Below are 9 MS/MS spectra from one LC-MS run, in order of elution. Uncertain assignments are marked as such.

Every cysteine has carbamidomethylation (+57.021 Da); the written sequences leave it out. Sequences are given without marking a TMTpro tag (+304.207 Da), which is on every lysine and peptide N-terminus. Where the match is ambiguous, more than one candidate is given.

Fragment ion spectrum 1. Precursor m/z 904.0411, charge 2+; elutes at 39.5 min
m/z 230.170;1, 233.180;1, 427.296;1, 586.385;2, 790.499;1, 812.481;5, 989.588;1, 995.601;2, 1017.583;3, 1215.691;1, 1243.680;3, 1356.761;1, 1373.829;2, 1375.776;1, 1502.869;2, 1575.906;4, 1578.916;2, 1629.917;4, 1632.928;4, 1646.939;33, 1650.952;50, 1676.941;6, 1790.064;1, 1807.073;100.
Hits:
* EKEPELK, carrying a sodium ion in place of a proton (+21.982 Da) at an undetermined site | tentative, 40%
* another sequence or form | tentative, 60%
Peak assignments: [(812.48, "y4"), (1373.83, "y6 +KE"), (995.60, "b3 +EKE"), (1243.68, "b5 +PE[Cation:Na]"), (1356.76, "b6 +L"), (1215.69, "a5"), (1807.07, "parent")]

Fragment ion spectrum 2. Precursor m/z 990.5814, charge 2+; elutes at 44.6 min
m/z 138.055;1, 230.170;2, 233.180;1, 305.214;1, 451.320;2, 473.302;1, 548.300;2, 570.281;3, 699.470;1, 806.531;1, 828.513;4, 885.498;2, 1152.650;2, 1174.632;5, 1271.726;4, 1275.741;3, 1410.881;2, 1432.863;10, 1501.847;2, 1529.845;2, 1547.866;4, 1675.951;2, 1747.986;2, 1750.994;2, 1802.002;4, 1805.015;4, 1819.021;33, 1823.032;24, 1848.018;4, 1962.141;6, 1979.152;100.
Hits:
* QDGKDEIIK with a sodium ion in place of a proton (+21.982 Da) (unlocalised) | tentative, 40%
* another sequence or form | tentative, 60%
Peak assignments: [(451.32, "y1 +K"), (806.53, "y4 +EII"), (1432.86, "y7 +GKD[Cation:Na]"), (548.30, "b2 +QD"), (1174.63, "b5 +GKD[Cation:Na]"), (1529.85, "b8 +EII"), (1501.85, "a8"), (305.21, "cleaved tag")]

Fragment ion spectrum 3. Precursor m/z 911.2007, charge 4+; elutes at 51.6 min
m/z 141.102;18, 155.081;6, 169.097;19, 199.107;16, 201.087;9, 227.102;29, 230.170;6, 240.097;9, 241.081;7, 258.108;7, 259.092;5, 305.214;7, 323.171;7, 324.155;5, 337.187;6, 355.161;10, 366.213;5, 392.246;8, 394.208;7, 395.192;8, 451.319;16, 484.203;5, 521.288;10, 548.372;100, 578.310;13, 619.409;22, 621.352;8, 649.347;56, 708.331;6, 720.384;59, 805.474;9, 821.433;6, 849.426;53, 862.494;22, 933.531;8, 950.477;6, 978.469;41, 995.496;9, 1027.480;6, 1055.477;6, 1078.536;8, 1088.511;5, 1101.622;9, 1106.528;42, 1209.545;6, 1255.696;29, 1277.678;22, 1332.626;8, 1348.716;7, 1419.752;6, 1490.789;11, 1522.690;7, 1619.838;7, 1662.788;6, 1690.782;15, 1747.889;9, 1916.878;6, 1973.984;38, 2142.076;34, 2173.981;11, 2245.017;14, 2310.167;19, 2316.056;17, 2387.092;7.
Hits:
* SEGAAEEQPEPAPAPEQEAAAPGPAAGGEAPK and a sodium ion in place of a proton (+21.982 Da), position not fixed by the fragments | fairly confident, 90%
Protein's organism: Rattus norvegicus
Peak assignments: [(451.32, "y1 +K"), (548.37, "y2 +P"), (619.41, "y3 +A"), (805.47, "y5 +GE"), (862.49, "y6 +G"), (933.53, "y7 +A"), (1101.62, "y9 +PA"), (1255.70, "y11 +PG"), (1619.84, "y15"), (1747.89, "y16 +Q"), (1973.98, "y18 +PE"), (2142.08, "y20 +PA"), (2310.17, "y22 +PA"), (392.25, "b1 +S"), (521.29, "b2 +E"), (578.31, "b3 +G"), (649.35, "b4 +A"), (720.38, "b5 +A"), (849.43, "b6 +E"), (978.47, "b7 +E"), (1106.53, "b8 +Q"), (1332.63, "b10 +PE"), (2173.98, "b18"), (2245.02, "b19 +A"), (2316.06, "b20 +A"), (2387.09, "b21 +A"), (366.21, "y4-NH3 2+"), (1088.51, "b8-H2O"), (621.35, "a4"), (821.43, "a6"), (950.48, "a7"), (1078.54, "a8"), (141.10, "int. PA-CO"), (155.08, "int. PG"), (169.10, "int. PA"), (199.11, "int. PE-CO"), (201.09, "int. AE"), (227.10, "int. PE"), (240.10, "int. EQ-H2O"), (241.08, "int. EE-H2O"), (258.11, "int. EQ"), (259.09, "int. EE"), (323.17, "int. APGP"), (324.16, "int. PEP"), (337.19, "int. PAPA"), (355.16, "int. EQP"), (394.21, "int. PGPAA"), (395.19, "int. PEPA"), (484.20, "int. EEQP"), (305.21, "cleaved tag")]

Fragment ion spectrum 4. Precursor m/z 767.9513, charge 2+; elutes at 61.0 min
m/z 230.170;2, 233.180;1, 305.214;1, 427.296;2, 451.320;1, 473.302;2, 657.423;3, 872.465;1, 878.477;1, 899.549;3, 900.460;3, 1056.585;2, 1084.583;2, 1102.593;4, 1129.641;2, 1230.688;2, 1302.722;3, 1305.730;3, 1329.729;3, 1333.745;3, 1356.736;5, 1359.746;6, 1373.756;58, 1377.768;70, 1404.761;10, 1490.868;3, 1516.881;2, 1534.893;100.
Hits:
* TTELEALK plus a sodium ion in place of a proton (+21.982 Da), site not determined | tentative, 40%
* another sequence or form | tentative, 60%
Peak assignments: [(451.32, "y1 +K"), (899.55, "y5"), (1129.64, "y7 +TE"), (900.46, "b5"), (1084.58, "b7 +AL"), (872.47, "a5"), (1056.59, "a7"), (1534.89, "parent"), (305.21, "cleaved tag")]

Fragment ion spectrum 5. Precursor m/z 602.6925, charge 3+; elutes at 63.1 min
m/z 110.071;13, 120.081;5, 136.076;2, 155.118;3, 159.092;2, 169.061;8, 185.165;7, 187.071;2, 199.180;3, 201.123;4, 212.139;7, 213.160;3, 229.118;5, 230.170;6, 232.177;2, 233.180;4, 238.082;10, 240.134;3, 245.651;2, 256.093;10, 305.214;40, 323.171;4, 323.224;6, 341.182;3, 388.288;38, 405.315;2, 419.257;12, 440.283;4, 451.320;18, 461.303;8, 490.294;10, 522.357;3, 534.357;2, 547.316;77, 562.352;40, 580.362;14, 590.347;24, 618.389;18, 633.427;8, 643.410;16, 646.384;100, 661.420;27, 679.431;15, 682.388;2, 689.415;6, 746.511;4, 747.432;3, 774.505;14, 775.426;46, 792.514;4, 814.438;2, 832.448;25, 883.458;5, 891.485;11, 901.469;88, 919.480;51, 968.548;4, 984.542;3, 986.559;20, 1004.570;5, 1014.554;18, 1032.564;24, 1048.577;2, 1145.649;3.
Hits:
* NAGVEGSLIVE[Dehydrated]K | fairly confident, 85%
* another sequence or form | doubtful, 15%
Modified residues: dehydration on E11 | Error: +0.7 ppm | Matched intensity: 73%
Peak assignments: [(451.32, "y1 +K"), (562.35, "y2 +E[Dehydrated]"), (661.42, "y3 +V"), (774.51, "y4 +I"), (419.26, "b1 +N"), (490.29, "b2 +A"), (547.32, "b3 +G"), (646.38, "b4 +V"), (775.43, "b5 +E"), (832.45, "b6 +G"), (919.48, "b7 +S"), (1032.56, "b8 +L"), (1145.65, "b9 +I"), (643.41, "y3-H2O"), (814.44, "b6-H2O"), (901.47, "b7-H2O"), (1014.55, "b8-H2O"), (618.39, "a4"), (747.43, "a5"), (891.49, "a7"), (1004.57, "a8"), (169.06, "int. EG-H2O"), (185.17, "int. IV-CO"), (187.07, "int. EG"), (201.12, "int. SL"), (213.16, "int. IV"), (229.12, "int. VE"), (305.21, "cleaved tag")]

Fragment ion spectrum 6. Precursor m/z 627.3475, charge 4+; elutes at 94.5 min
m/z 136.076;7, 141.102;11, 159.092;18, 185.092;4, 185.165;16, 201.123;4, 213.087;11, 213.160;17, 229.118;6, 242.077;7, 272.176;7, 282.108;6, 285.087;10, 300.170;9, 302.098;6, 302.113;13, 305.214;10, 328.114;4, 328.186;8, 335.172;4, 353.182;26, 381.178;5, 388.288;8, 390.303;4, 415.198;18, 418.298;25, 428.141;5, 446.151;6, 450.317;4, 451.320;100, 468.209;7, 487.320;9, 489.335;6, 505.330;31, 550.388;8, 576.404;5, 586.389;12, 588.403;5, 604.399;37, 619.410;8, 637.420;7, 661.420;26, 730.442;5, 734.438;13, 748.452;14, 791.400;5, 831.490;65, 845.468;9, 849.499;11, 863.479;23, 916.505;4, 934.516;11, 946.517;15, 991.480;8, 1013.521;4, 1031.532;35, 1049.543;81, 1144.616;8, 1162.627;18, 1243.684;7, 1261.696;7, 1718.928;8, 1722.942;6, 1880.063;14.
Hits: no peptide assigned

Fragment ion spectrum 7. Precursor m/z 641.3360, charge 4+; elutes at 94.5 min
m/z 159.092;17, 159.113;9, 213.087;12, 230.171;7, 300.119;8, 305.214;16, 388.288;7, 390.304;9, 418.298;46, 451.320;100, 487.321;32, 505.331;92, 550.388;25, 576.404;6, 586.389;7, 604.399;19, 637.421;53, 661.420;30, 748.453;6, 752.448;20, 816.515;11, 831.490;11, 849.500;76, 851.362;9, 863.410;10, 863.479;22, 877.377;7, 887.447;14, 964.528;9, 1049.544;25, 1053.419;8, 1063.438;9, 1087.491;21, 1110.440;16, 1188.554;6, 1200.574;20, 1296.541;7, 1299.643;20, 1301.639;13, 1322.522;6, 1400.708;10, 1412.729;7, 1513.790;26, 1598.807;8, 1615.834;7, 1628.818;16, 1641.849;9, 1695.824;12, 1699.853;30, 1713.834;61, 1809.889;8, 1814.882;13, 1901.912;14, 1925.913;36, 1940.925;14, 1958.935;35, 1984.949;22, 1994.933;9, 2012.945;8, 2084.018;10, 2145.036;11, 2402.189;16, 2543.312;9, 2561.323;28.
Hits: unidentified

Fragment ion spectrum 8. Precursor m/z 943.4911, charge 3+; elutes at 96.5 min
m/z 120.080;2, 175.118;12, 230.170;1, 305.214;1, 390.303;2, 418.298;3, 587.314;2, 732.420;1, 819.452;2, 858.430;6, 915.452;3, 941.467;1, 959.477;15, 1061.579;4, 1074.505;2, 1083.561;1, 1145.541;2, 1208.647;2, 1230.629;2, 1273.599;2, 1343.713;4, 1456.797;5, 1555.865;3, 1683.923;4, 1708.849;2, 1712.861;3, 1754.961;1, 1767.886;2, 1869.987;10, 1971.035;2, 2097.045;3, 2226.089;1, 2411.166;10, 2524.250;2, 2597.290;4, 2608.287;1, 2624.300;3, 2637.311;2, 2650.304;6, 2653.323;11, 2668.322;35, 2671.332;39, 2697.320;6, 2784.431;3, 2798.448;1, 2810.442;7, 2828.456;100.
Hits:
* IGQESLEFILVQADTPSSPSIDR + a sodium ion in place of a proton (+21.982 Da) (site open) | fairly confident, 90%
Protein's organism: Rattus norvegicus
Peak assignments: [(175.12, "y1 +R"), (587.31, "y5"), (858.43, "y8 +PSS"), (959.48, "y9 +T"), (1074.51, "y10 +D"), (1145.54, "y11 +A"), (1273.60, "y12 +Q"), (2097.05, "y19"), (2226.09, "y20 +E"), (2411.17, "y22 +GQ"), (418.30, "b1 +I"), (732.42, "b4 +GQE"), (819.45, "b5 +S"), (1083.56, "b7 +LE[Cation:Na]"), (1230.63, "b8 +F"), (1343.71, "b9 +I"), (1456.80, "b10 +L"), (1555.87, "b11 +V"), (1683.92, "b12 +Q"), (1754.96, "b13 +A"), (1869.99, "b14 +D"), (1971.04, "b15 +T"), (941.47, "y9-H2O"), (2637.31, "b22-NH3"), (390.30, "a1"), (2828.46, "parent"), (120.08, "F immonium"), (305.21, "cleaved tag")]

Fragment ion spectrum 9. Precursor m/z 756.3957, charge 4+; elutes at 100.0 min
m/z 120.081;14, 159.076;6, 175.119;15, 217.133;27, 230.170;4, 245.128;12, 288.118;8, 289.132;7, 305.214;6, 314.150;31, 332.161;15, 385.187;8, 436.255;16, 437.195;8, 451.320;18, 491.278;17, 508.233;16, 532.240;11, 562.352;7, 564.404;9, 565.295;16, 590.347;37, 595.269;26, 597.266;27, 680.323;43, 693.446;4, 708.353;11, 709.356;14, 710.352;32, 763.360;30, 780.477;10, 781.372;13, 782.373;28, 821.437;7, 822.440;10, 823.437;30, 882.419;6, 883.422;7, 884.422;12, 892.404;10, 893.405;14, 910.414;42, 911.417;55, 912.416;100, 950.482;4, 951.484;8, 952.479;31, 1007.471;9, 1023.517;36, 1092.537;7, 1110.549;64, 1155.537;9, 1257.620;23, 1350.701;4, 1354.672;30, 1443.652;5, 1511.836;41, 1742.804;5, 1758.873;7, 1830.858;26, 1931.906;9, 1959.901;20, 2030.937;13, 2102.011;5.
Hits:
* GEVPCTVTTAFPLDEAVLSELK plus a calcium ion in place of two protons (+37.947 Da), site not determined | tentative, 40%
* another sequence or form | tentative, 60%
Peak assignments: [(451.32, "y1 +K"), (564.40, "y2 +L"), (693.45, "y3 +E"), (780.48, "y4 +S"), (491.28, "b2 +GE"), (590.35, "b3 +V"), (1830.86, "b14"), (1959.90, "b15 +E"), (2030.94, "b16 +A"), (562.35, "a3"), (1931.91, "a15"), (120.08, "F immonium"), (305.21, "cleaved tag")]

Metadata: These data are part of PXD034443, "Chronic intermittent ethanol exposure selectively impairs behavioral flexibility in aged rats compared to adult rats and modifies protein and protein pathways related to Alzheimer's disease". Biological source: Rattus norvegicus. Conditions of this sample: material: hippocampus; time: aged (70 weeks old at start); tmt mix: ethanol gavage and water gavage rats; fraction: 24. Digestion: trypsin. The instrument used was Q Exactive HF.